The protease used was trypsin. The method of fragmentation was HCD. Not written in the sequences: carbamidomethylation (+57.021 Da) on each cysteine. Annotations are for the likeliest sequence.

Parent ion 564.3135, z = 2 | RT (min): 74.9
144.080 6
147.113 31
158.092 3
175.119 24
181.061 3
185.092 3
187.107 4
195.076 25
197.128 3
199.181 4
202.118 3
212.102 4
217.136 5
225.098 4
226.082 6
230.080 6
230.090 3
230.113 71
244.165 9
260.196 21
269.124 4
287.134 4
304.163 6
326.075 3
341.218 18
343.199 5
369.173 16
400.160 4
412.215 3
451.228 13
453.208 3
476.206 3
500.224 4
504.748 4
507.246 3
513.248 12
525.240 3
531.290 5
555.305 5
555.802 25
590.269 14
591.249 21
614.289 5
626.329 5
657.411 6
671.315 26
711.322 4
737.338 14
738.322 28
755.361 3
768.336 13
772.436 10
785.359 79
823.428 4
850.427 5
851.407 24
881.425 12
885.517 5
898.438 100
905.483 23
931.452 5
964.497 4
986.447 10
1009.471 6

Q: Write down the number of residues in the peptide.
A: It contains 9 residues.

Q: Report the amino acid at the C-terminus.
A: K = lysine.

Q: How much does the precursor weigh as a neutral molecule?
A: The value is 1126.612 Da, the product of (m/z − 1.00728) and 2.

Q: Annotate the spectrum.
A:
mz,ion
147.113,y1 +K
260.196,y2 +I
657.411,y5 +HFI
772.436,y6 +D
885.517,y7 +L
755.361,b6
225.098,b2-H2O
226.082,b2-NH3
453.208,b4-H2O
590.269,b5-H2O
591.249,b5-NH3
737.338,b6-H2O
738.322,b6-NH3
369.173,b6-H2O^2
850.427,b7-H2O
851.407,b7-NH3
964.497,b8-NH3
555.305,precursor-H2O^2
555.802,precursor-NH3^2
400.160,int(DHF)
513.248,int(LDHF)

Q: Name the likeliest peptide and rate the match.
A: QNLDHFIIK (firm, 99%)
Probably co-isolated: TQINGYFER [z=2] - y1 175.119, b2 230.113, y2 304.163, b3 343.199, y3 451.228, y4 614.289, y5 671.315, y6 785.359, y7 898.438